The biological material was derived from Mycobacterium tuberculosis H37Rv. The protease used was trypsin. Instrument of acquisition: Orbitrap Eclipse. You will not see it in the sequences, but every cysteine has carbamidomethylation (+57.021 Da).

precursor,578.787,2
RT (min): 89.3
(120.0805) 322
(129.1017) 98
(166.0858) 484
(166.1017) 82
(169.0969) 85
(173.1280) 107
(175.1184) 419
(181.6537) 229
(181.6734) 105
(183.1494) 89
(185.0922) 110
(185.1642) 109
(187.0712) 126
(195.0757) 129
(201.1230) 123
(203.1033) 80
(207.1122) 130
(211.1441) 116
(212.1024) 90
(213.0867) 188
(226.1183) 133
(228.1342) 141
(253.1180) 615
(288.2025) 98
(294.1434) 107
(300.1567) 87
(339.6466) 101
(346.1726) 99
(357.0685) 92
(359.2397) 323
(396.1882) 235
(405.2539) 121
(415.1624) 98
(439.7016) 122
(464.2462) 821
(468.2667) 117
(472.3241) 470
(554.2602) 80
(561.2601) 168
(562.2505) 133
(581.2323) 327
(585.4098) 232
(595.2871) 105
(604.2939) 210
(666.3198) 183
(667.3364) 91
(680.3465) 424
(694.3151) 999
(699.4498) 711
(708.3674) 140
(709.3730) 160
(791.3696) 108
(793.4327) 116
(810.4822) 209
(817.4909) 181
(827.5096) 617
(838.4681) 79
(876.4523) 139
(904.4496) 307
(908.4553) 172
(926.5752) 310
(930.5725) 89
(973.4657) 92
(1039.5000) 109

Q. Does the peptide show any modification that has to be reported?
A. No, nothing to report.

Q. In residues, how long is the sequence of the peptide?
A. Residues: 11.

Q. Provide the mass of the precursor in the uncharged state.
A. 1155.559 Da; that is (m/z − 1.00728) times 2.

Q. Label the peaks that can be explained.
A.
y1	166.0858
y2	253.1180
b6	581.2323
b7	694.3151
b8	791.3696
b8²⁺	396.1882
b9	904.4496
b10-H2O	973.4657
a7	666.3198
a9	876.4523
imm(F)	120.0805

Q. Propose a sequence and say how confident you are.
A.
1) AAEHGDLPLSF 99%

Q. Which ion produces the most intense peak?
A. mz=694.3151; ion=b7; description=the first 7 residues (AAEHGDL), charge 1+

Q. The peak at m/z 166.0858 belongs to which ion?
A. At m/z 166.0858 the ion is y1, which denotes the last residue (F), charge 1+.

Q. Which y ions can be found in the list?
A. y1 and y2.

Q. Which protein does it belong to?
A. Low molecular weight antigen MTB12 (mtb12, P9WIN7), residues 102 to 112.